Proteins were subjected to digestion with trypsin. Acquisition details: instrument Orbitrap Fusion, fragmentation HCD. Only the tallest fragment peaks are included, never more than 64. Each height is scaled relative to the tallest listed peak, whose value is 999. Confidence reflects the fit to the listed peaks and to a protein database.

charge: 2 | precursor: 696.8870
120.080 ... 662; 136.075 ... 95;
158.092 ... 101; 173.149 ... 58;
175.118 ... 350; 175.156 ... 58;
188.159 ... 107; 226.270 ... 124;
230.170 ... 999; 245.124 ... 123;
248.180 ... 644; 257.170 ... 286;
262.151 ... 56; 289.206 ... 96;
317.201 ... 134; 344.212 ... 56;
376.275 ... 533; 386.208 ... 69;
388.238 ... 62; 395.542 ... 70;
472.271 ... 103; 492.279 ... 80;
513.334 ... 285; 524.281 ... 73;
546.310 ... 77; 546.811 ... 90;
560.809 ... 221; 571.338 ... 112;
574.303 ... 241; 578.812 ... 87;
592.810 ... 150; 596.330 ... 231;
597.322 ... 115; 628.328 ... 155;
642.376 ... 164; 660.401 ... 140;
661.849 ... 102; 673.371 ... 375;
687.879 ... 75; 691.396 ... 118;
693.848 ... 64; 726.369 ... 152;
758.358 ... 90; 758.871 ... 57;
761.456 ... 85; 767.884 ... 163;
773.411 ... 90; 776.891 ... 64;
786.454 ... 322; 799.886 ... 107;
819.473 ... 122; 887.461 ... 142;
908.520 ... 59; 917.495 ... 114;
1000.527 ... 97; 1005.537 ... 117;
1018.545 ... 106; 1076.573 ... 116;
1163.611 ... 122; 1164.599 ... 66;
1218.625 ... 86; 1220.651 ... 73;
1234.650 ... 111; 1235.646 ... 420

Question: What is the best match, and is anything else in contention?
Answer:
  [+229.1629]-SAGEVLMTISR - 99%

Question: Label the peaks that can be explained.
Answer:
mz,ion
158.092,y1-NH3
175.118,y1
230.170,whole tag
245.124,y2-NH3
262.151,y2
289.206,a1
317.201,b1
388.238,b2
546.310,a4
574.303,b4
673.371,b5
687.879,parent-H2O²⁺
786.454,b6
819.473,y7
917.495,b7
1000.527,b8-H2O
1005.537,y9
1018.545,b8
1076.573,y10

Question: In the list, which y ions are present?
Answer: y1, y2, y7, y9 and y10.

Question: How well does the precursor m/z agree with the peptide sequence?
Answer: Calculated m/z: 696.8895; error: -3.7 ppm.